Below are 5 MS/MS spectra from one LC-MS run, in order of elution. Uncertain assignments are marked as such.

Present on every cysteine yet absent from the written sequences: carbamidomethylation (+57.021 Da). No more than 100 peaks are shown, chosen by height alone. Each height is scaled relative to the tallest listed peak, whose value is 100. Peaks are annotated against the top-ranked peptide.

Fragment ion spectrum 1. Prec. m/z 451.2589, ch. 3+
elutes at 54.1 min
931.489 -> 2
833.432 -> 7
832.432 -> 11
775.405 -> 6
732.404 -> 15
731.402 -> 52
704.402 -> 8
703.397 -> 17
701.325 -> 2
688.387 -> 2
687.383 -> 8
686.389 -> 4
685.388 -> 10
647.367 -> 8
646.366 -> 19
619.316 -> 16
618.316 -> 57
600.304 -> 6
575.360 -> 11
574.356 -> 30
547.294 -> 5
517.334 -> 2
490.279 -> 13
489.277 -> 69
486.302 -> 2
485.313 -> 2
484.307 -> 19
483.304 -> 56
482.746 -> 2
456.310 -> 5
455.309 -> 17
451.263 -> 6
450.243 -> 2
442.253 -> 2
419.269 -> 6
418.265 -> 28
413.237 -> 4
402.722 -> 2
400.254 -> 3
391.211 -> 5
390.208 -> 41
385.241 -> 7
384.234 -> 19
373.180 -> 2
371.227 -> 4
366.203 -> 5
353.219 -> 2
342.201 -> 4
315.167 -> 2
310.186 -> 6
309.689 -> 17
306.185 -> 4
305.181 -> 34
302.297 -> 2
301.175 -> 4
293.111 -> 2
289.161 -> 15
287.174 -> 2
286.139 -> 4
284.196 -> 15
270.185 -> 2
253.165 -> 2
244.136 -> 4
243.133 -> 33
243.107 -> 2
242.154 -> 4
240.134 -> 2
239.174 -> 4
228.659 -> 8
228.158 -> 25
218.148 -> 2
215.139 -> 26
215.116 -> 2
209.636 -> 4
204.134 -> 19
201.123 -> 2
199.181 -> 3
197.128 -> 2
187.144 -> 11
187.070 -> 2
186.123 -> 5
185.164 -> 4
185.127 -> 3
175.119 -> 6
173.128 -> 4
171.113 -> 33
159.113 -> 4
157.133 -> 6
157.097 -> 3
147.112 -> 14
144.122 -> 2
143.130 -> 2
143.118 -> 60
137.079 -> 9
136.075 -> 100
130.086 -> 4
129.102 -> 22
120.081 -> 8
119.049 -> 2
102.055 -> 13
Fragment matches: y1 +K (147.112); y2 +G (204.134); y3 +T (305.181); y4 +L (418.265); y4++ (209.636); y5 +V (517.334); y6 +G (574.356); y7 +E (703.397); y1-H2O (129.102); y1-NH3 (130.086); y2-H2O (186.123); y3-H2O (287.174); y4-H2O (400.254); y4-NH3++ (201.123); y7-H2O (685.388); b2-NH3++ (120.081); int(EGV) (286.139); int(GVLT) (371.227); immonium E (102.055); immonium Y (136.075); immonium Y isotope (137.079); y3 isotope (306.185); y4 isotope (419.269); y6 isotope (575.360); y7-H2O isotope (686.389); y7 isotope (704.402)
Rank 1: VRDLYEGVLTGK as its M+2 isotope (highly likely)

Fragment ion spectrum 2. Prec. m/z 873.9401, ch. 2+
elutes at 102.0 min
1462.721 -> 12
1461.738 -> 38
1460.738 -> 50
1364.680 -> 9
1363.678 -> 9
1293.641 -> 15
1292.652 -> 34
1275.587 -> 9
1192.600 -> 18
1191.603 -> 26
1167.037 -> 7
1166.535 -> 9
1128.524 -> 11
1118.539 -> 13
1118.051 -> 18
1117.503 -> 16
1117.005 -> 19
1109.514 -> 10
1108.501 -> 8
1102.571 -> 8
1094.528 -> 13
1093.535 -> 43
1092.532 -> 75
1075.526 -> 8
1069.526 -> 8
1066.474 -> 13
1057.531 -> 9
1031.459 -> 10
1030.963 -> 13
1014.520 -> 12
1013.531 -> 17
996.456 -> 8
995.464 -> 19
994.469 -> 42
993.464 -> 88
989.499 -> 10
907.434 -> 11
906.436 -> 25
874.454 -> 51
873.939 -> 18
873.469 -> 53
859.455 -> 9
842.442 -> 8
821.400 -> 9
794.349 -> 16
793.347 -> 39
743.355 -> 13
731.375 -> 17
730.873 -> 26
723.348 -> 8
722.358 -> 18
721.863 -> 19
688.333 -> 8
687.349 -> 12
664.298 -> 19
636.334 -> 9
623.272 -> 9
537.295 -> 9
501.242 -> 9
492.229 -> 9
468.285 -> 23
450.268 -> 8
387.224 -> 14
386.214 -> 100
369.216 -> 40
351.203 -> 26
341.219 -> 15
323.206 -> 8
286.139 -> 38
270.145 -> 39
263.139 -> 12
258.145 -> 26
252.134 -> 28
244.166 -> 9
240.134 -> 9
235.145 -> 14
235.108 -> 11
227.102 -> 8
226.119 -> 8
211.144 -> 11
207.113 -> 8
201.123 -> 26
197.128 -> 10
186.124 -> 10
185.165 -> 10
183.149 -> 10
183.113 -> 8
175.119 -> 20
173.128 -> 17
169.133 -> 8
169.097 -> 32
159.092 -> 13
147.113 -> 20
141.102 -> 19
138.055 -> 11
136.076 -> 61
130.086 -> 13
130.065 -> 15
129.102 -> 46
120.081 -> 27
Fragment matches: y1 +R (175.119); y3 +PN (386.214); y4 +D (501.242); y6 +EY (793.347); y7 +I (906.436); y8 +S (993.464); y9 +V (1092.532); y10 +V (1191.603); y11 +T (1292.652); y12 +A (1363.678); y13 +P (1460.738); y13++ (730.873); b3 +DGI (286.139); y13-H2O++ (721.863); b7-H2O (636.334); a3 (258.145); int(PA-CO) (141.102); int(PA) (169.097); int(TV-CO) (173.128); int(TV-H2O) (183.113); int(IP-CO) (183.149); int(TV) (201.123); int(IP) (211.144); int(PAT-H2O) (252.134); int(PAT) (270.145); int(PATV) (369.216); int(TVVS) (387.224); int(PATVV) (468.285); immonium Y (136.076); y13++ isotope (731.375); y6 isotope (794.349); y7 isotope (907.434); y8 isotope (994.469); y8 2nd isotope (995.464); y9 isotope (1093.535); y10 isotope (1192.600); y12 isotope (1364.680); y13 isotope (1461.738)
Rank 1: DGIPATVVSIEYDPNR as its M+1 isotope (almost certain)

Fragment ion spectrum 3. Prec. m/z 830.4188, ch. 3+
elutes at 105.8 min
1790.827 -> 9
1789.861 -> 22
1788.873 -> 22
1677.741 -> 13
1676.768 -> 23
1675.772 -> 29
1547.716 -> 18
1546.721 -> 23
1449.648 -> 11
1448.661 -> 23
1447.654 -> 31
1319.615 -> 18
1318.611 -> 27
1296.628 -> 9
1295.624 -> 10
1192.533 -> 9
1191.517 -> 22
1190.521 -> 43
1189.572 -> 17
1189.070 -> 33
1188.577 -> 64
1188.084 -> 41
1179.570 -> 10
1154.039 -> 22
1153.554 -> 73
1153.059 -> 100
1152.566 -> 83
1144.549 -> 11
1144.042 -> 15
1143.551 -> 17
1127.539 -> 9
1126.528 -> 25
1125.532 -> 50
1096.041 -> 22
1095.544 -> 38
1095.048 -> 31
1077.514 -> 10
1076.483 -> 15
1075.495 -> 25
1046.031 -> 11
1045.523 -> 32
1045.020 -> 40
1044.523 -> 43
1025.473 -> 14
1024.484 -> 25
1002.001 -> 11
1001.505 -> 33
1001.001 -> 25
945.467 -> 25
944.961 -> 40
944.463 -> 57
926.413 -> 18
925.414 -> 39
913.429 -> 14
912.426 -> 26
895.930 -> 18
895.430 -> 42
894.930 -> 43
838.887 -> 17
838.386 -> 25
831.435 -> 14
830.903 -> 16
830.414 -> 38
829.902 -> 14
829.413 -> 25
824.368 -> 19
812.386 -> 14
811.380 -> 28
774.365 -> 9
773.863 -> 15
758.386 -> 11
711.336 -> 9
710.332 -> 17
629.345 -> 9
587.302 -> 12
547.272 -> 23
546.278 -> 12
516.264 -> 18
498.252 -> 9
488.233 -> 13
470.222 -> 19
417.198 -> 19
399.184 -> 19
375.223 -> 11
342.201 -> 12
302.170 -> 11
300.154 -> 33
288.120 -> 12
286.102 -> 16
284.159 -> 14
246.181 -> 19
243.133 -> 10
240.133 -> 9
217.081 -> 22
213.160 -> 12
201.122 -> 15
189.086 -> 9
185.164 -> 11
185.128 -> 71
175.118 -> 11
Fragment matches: y2 +VK (246.181); y3 +E (375.223); y5 +GD (547.272); y6 +Y (710.332); y7 +T (811.380); y8 +T (912.426); y9 +Y (1075.495); y10 +D (1190.521); y11 +K (1318.611); y12 +E (1447.654); y13 +V (1546.721); y13++ (773.863); y14 +E (1675.772); y14++ (838.386); y15 +I (1788.873); y15++ (894.930); y16++ +V (944.463); y17++ +L (1001.001); y18++ +S (1044.523); y19++ +T (1095.048); y20++ +D (1152.566); y21++ +A (1188.084); b2 +LA (185.128); b3 +D (300.154); b5 +TS (488.233); y20-H2O++ (1143.551); b5-H2O (470.222); int(LV-CO) (185.164); int(TS) (189.086); int(SL) (201.122); int(LV) (213.160); int(DT) (217.081); int(IE) (243.133); int(TSL-H2O) (284.159); int(ADT) (288.120); int(TSL) (302.170); int(VIE) (342.201); int(DTSL) (417.198); y6 isotope (711.336); y13++ isotope (774.365); y7 isotope (812.386); y14++ isotope (838.887); y15++ isotope (895.430); y15++ 2nd isotope (895.930); y8 isotope (913.429); y16++ isotope (944.961); y16++ 2nd isotope (945.467); y17++ isotope (1001.505); y17++ 2nd isotope (1002.001); y18++ isotope (1045.020); y18++ 2nd isotope (1045.523); y18++ 3rd isotope (1046.031); y19++ isotope (1095.544); y19++ 2nd isotope (1096.041); y20++ isotope (1153.059); y20++ 2nd isotope (1153.554); y21++ isotope (1188.577); y21++ 2nd isotope (1189.070); y21++ 3rd isotope (1189.572); y10 isotope (1191.517); y11 isotope (1319.615); y12 isotope (1448.661); y13 isotope (1547.716); y14 isotope (1676.768)
Rank 1: LADTSLVIEVEKDYTTYGDEVK as its M+1 isotope (almost certain)

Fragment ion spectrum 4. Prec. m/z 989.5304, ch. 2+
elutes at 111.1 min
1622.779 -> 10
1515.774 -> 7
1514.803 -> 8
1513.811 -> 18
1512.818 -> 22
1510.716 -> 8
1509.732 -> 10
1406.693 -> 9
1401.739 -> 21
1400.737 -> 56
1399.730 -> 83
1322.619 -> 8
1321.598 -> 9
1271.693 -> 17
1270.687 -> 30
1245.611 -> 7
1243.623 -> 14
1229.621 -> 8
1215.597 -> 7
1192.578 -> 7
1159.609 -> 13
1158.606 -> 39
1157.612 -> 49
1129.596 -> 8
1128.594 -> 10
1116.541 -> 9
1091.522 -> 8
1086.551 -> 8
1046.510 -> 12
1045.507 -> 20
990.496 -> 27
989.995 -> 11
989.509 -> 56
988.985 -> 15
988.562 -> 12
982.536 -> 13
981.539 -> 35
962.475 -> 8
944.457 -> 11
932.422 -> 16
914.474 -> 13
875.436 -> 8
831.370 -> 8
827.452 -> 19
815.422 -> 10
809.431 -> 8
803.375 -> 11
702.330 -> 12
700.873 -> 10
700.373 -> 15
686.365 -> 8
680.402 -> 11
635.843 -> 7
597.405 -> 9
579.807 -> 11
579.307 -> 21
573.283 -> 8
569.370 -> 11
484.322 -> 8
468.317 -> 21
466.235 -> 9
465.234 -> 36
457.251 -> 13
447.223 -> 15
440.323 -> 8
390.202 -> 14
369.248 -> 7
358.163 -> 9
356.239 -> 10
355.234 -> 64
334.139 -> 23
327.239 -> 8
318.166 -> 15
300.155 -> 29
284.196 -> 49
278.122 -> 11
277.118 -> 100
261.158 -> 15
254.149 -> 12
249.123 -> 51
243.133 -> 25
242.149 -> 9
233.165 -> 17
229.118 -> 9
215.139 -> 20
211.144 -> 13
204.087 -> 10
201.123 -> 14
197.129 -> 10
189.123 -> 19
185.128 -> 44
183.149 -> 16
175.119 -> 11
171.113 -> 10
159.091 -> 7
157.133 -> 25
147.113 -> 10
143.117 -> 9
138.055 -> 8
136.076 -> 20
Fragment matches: y2 +GL (189.123); y3 +E (318.166); y4 +F (465.234); y13 (1509.732); b2 +AI (185.128); b3 +V (284.196); b4 +A (355.234); b5 +L (468.317); b6 +T (569.370); b8 +EE (827.452); b9 +S (914.474); b11 +KD (1157.612); b11++ (579.307); b12 +I (1270.687); b12++ (635.843); b13 +E (1399.730); b13++ (700.373); b14 +I (1512.818); y2-H2O (171.113); y3-H2O (300.155); y4-H2O (447.223); b7-H2O (680.402); b8-H2O (809.431); a2 (157.133); a4 (327.239); a5 (440.323); int(LT-H2O) (197.129); int(DI-CO) (201.123); int(LT) (215.139); int(DI) (229.118); int(IF-CO) (233.165); int(IE) (243.133); int(FE-CO) (249.123); int(IF) (261.158); int(FE) (277.118); int(FEG) (334.139); int(DIE) (358.163); int(EIF) (390.202); int(FE) isotope (278.122); b4 isotope (356.239); y4 isotope (466.235); b11++ isotope (579.807); b13++ isotope (700.873); b11 isotope (1158.606); b11 2nd isotope (1159.609); b12 isotope (1271.693); b13 isotope (1400.737); b13 2nd isotope (1401.739); b14 isotope (1513.811); b14 2nd isotope (1514.803)
Rank 1: AIVALTEESKDIEIFEGL as its M+1 isotope (almost certain)

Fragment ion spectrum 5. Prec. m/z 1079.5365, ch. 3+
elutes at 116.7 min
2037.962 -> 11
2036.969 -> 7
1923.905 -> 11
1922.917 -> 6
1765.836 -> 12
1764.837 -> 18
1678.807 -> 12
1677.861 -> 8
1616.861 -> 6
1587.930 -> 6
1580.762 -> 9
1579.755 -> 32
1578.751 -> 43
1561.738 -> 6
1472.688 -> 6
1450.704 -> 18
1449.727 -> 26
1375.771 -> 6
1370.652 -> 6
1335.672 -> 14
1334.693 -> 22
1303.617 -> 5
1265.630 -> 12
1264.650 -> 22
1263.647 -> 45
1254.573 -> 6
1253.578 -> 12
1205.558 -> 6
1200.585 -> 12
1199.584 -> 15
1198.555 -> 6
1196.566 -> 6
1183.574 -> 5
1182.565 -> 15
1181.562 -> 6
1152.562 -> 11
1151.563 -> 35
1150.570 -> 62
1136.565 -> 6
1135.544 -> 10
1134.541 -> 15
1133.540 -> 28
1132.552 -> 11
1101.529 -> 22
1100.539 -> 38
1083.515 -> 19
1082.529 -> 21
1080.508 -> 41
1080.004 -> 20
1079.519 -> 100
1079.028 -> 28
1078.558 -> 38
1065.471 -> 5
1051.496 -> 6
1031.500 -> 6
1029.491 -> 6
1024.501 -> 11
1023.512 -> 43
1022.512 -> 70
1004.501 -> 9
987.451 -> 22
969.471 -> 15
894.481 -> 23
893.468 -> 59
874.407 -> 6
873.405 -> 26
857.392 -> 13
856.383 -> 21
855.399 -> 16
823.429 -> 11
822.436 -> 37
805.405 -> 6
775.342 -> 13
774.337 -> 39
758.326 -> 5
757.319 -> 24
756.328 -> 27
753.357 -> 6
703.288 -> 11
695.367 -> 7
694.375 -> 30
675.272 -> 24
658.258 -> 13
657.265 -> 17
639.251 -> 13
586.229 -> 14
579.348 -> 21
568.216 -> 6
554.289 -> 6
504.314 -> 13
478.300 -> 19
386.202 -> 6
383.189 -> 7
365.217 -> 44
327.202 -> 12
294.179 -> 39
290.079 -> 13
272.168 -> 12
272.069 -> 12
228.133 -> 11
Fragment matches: y2 +FK (294.179); y3 +A (365.217); y4 +L (478.300); y5 +T (579.348); y6 +D (694.375); y7 +Q (822.436); y8 +A (893.468); y9 +E (1022.512); y10 +Q (1150.570); y11 +L (1263.647); y12 +A (1334.693); y13 +D (1449.727); y14 +E (1578.751); y16 +SV (1764.837); y18 +GT (1922.917); y19 +N (2036.969); b2 +EC (290.079); b6 (675.272); b7 +V (774.337); b8 +V (873.405); b9 +N (987.451); b10 +I (1100.539); b13 +VNG (1370.652); y7-NH3 (805.405); y9-H2O (1004.501); y10-H2O (1132.552); y10-NH3 (1133.540); y14-NH3 (1561.738); b2-H2O (272.069); b5-H2O (586.229); b6-H2O (657.265); b7-H2O (756.328); b7-NH3 (757.319); b8-H2O (855.399); b8-NH3 (856.383); b10-H2O (1082.529); b10-NH3 (1083.515); b11-NH3 (1182.565); int(NI) (228.133); int(VNI) (327.202); int(VNTA) (386.202); b7-NH3 isotope (758.326); b7 isotope (775.342); b8-NH3 isotope (857.392); b8 isotope (874.407); y9 isotope (1023.512); y10-NH3 isotope (1134.541); y10-NH3 2nd isotope (1135.544); b11-NH3 isotope (1183.574); y11 isotope (1264.650); y14 isotope (1579.755); y14 2nd isotope (1580.762); y16 isotope (1765.836); y18 isotope (1923.905); y19 isotope (2037.962)
Rank 1: ECVNTAVVNIVNGTSVEDALQEAQDTLAFK as its M+1 isotope (about even) / ECVNTAVVNIVN[Deamidated]GTSVEDALQEAQDTLAFK (about even)
The extra dalton could be deamidation or an isotope peak.

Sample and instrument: Proteins were proteolysed with trypsin.